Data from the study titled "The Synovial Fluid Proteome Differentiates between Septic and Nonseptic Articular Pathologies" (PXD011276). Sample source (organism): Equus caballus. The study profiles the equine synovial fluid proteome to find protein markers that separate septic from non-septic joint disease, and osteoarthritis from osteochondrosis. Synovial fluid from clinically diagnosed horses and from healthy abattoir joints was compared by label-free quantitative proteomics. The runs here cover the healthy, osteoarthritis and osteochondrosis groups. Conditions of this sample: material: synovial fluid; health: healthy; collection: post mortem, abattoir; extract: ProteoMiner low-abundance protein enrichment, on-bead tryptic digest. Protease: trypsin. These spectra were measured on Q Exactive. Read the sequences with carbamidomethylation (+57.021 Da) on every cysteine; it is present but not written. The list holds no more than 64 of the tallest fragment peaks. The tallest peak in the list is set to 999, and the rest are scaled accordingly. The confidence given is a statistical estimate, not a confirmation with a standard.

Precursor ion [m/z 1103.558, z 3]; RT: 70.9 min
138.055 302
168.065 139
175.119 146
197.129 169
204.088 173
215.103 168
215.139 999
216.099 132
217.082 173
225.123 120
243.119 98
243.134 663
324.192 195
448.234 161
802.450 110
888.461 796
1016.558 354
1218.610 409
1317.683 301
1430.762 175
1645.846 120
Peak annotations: y1 = 175.119, int(VD) = 215.103, a2 = 215.139, int(TN) = 216.099, int(DT) = 217.082, b2-H2O = 225.123, b2 = 243.134, b3-H2O = 324.192, y3 = 448.234, y7 = 888.461, y8 = 1016.558, y10 = 1218.610, y11 = 1317.683, y12 = 1430.762, y14 = 1645.846
Rank 1: EIVDTNGAGDAFVGGFLSQLVSDKPLTECIR
Confidence in the match: probable
PTMs: only the fixed ones | Molecular formula: C144H230N38O49S | Share of listed intensity explained: 83% | Bond coverage: 9 of 30 | Neutral mass: 3307.652 Da | Stretches of unproven order: E1-I2, V3-L17, S18-Q19, S22-D23, P25-E28, C29-I30